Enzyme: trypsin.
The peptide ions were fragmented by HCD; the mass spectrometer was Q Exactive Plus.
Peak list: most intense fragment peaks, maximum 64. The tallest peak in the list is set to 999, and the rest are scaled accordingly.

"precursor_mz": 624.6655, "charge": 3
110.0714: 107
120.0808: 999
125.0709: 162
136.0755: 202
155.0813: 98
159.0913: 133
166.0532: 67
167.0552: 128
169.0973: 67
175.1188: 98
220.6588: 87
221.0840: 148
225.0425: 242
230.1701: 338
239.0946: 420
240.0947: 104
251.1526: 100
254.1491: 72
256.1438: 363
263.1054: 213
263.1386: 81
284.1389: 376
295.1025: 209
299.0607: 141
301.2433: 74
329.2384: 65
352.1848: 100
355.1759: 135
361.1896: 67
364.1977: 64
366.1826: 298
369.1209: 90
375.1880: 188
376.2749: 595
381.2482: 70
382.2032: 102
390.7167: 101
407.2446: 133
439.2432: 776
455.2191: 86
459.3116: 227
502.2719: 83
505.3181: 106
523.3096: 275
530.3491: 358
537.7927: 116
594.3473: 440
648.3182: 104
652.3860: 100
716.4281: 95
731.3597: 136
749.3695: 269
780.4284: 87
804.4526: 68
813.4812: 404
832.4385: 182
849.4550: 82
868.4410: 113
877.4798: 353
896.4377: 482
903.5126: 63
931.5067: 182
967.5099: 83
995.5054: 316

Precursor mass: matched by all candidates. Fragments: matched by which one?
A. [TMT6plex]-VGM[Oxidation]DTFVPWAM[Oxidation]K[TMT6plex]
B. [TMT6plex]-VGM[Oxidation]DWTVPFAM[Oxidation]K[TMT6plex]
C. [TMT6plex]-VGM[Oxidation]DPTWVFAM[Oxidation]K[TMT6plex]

Answer: A
How many b and y ions match? 12 for A, 5 for B and 5 for C.

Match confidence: secure
Interpreted peaks: 376.2749 (y1) | 523.3096 (y2) | 594.3473 (y3) | 780.4284 (y4) | 390.7167 (y4²⁺) | 877.4798 (y5) | 439.2432 (y5²⁺) | 329.2384 (b1) | 648.3182 (b4) | 749.3695 (b5) | 896.4377 (b6) | 995.5054 (b7) | 459.3116 (y2-CH4SO) | 530.3491 (y3-CH4SO) | 716.4281 (y4-CH4SO) | 382.2032 (y4-NH3²⁺) | 813.4812 (y5-CH4SO) | 407.2446 (y5-CH4SO²⁺) | 731.3597 (b5-H2O) | 832.4385 (b6-CH4SO) | 931.5067 (b7-CH4SO) | 301.2433 (a1) | 868.4410 (a6) | 967.5099 (a7) | 256.1438 (PW-CO internal) | 284.1389 (PW internal) | 355.1759 (PWA internal) | 120.0808 (imm. F) | 159.0913 (imm. W) | 230.1701 (intact tag)